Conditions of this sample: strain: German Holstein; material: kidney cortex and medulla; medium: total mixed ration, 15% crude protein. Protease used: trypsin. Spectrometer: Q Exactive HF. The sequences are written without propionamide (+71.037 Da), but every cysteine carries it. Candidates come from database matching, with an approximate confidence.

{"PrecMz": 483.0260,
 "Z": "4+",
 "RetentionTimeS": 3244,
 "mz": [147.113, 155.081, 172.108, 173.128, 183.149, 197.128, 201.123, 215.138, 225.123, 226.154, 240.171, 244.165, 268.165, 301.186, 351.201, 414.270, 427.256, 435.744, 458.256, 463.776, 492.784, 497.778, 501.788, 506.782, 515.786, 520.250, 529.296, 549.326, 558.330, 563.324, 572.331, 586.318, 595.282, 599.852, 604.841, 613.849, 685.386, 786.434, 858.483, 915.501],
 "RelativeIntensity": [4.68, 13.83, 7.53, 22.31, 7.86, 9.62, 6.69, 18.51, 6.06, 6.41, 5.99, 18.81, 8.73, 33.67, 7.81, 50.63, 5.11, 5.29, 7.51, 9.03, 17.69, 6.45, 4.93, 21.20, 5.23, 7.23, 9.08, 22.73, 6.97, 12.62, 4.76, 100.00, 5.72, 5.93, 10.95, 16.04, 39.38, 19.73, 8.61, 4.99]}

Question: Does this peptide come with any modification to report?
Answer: The answer is no.

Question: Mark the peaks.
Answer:
y1	147.113
internal PG	155.081
internal TV-CO	173.128
internal TV	201.123
a2	215.138
b2-H2O	225.123
y2-H2O	226.154
y2	244.165
internal LPG	268.165
y3	301.186
y4	414.270
b10-H2O++	506.782
b10++	515.786
b5-H2O	520.250
y5	529.296
b11-H2O++	563.324
b11++	572.331
y6	586.318
b12-H2O++	613.849
y7	685.386
y8	786.434
b8-H2O	858.483

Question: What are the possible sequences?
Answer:
- ELGTHKPLPGITVGDIGPK, high, 99%

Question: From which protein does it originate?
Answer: Peroxisomal acyl-coenzyme A oxidase 1 (ACOX1, Q3SZP5), residues 211 to 229.

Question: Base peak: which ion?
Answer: m/z 586.318 = y6; the last 6 residues (GDIGPK), charge 1+.

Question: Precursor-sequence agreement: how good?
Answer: The calculated value is m/z 483.0256, and the resulting error is +0.9 ppm.

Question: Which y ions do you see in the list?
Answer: y1, y2, y3, y4, y5, y6, y7 and y8.